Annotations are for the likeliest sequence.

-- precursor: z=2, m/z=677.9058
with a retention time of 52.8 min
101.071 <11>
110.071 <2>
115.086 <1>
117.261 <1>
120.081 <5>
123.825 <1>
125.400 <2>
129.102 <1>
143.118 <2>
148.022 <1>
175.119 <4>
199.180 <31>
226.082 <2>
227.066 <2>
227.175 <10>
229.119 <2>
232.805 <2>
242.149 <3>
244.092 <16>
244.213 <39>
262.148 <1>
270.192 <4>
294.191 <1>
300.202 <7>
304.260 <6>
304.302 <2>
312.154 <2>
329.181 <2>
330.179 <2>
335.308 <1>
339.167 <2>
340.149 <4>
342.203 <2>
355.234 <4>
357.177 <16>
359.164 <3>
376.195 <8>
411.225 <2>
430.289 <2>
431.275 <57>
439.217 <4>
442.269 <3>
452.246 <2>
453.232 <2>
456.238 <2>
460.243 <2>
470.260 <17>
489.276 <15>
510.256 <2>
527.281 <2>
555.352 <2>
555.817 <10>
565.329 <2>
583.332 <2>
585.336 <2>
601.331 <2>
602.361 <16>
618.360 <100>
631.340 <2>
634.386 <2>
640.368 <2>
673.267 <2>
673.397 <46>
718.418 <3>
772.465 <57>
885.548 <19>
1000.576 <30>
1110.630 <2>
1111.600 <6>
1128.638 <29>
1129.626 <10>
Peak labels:
772.47,y7
673.40,y6
199.18,a2
1000.58,y9
1128.64,y10
885.55,y8
470.26,b4
602.36,y5
244.09,int. QD
357.18,int. IQD
489.28,y4
101.07,imm. Q
227.18,b2
555.82,y10-H2O 2+
376.20,y3
1111.60,y10-NH3
175.12,y1
355.23,b3
359.16,y3-NH3
242.15,int. IQ
229.12,int. DI
1110.63,y10-H2O
452.25,b4-H2O
453.23,b4-NH3
565.33,b5-H2O
585.34,y5-NH3
262.15,y2
Peptide call: LIQDIVALLNSR, very high
Mods: none
Monoisotopic mass: 1353.7980 Da
Precursor error: -0.7 ppm
Share of listed intensity explained: 55%
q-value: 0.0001
Protein: GDA1/CD39 (Nucleoside phosphatase) family protein (TGGT1_277720, S7V0B7)
Position in protein: 341-352

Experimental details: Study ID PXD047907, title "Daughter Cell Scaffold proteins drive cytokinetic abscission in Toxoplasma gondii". Sample species: Toxoplasma gondii GT1. The study characterises Daughter Cell Scaffold proteins (DCS1, DCS2, PP2A-B2/DCS3) needed for cytokinetic abscission in Toxoplasma gondii tachyzoites. HA-tagged auxin-degradable strains and the parental Tir1 strain were used in anti-HA co-immunoprecipitations, with input and bound fractions analysed by mass spectrometry to find interacting partners. Conditions of this sample: material: tachyzoites. The digesting enzyme was trypsin. The instrument in this experiment was Q Exactive.